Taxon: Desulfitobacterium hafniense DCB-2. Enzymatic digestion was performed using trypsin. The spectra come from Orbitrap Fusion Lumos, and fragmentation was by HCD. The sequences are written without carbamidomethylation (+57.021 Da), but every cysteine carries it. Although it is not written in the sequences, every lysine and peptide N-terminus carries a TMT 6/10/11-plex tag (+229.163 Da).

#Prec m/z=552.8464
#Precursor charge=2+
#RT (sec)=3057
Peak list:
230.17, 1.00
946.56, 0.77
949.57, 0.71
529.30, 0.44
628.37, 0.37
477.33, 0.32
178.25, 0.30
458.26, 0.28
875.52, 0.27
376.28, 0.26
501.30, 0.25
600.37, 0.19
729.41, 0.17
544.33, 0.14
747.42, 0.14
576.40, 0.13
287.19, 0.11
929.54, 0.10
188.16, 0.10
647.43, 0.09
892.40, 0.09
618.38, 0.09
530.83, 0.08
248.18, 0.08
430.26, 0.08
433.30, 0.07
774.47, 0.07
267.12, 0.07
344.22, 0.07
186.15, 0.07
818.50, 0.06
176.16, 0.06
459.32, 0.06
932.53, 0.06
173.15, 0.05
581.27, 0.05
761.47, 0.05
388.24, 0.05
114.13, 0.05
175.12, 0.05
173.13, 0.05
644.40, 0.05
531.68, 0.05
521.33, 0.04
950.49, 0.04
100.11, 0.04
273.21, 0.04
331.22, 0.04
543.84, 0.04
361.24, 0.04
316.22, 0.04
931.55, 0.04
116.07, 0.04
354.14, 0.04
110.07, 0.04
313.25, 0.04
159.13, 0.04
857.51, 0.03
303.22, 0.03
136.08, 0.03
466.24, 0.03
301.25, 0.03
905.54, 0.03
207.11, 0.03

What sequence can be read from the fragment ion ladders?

For the precursor at m/z 552.8464 in charge state 2+, the neutral mass is 1103.678 Da.

y series, C-terminal end first, starting from the mass of water plus a proton (19.018):
y1 376.28: +357.26 = K(+229.16)
y2 477.33: +101.05 = T
y3 576.40: +99.07 = V
y4 647.43: +71.03 = A
y5 761.47: +114.04 = N
y6 818.50: +57.03 = G
What remains between the final y ion and the whole peptide (MH+)? 286.19 = G with the terminal +229.16

The b series goes from the N-terminus, and its starting value is a proton (1.007):
b1 287.19: +286.18 = G with the terminal +229.16
b2 344.22: +57.03 = G
b3 458.26: +114.04 = N
b4 529.30: +71.04 = A
b5 628.37: +99.07 = V
b6 729.41: +101.04 = T
Step from the final b ion to the whole peptide (MH+ - H2O): 357.26 = K(+229.16)

Matched peptide: GGNAVTK. Calculated mass: 1103.670 Da.

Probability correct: 99%
Assignments: [(230.17, "whole tag"), (287.19, "b1"), (316.22, "a2"), (344.22, "b2"), (376.28, "y1"), (430.26, "a3"), (458.26, "b3"), (459.32, "y2-H2O"), (477.33, "y2"), (501.30, "a4"), (529.30, "b4"), (543.84, "precursor-H2O²⁺"), (544.33, "precursor-NH3²⁺"), (576.40, "y3"), (600.37, "a5"), (628.37, "b5"), (647.43, "y4"), (729.41, "b6"), (761.47, "y5"), (818.50, "y6")]